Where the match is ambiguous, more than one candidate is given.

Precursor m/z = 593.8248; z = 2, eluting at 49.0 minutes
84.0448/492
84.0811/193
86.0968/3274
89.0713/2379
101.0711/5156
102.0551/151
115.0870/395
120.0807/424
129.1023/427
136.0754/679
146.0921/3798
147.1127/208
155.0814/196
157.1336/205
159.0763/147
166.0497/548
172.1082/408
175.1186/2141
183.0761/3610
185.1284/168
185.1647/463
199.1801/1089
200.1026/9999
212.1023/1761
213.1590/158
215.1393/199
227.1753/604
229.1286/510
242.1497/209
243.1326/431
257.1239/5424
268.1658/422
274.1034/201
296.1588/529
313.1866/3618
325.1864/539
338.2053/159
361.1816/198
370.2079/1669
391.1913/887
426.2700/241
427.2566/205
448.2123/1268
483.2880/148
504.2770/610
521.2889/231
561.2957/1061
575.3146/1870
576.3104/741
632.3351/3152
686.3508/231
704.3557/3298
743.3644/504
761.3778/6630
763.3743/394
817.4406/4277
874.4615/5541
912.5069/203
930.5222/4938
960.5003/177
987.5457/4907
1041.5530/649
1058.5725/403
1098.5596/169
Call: AQLIEALSE(+57.02)R - likely, 70%
Fragment ions: 84.0448 -> imm. E-H2O | 86.0968 -> imm. L/I | 101.0711 -> imm. Q | 102.0551 -> imm. E | 157.1336 -> internal AL-CO | 172.1082 -> a2 | 175.1186 -> y1 | 183.0761 -> b2-NH3 | 185.1284 -> internal AL | 199.1801 -> internal LI-CO | 200.1026 -> b2 | 215.1393 -> internal IE-CO | 227.1753 -> internal LI | 242.1497 -> internal QL | 243.1326 -> internal IE | 274.1034 -> internal SE(+57.02) | 296.1588 -> b3-NH3 | 313.1866 -> b3 | 361.1816 -> y2 | 426.2700 -> b4 | 427.2566 -> internal LIEA | 448.2123 -> y3 | 561.2957 -> y4 | 632.3351 -> y5 | 743.3644 -> y6-H2O | 761.3778 -> y6 | 874.4615 -> y7 | 987.5457 -> y8

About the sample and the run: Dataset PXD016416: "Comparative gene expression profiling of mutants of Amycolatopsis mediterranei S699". The sample was prepared from Amycolatopsis mediterranei S699. Experimental condition: material: cells. The peptides come from proteins digested with trypsin. Spectra were acquired on Q Exactive.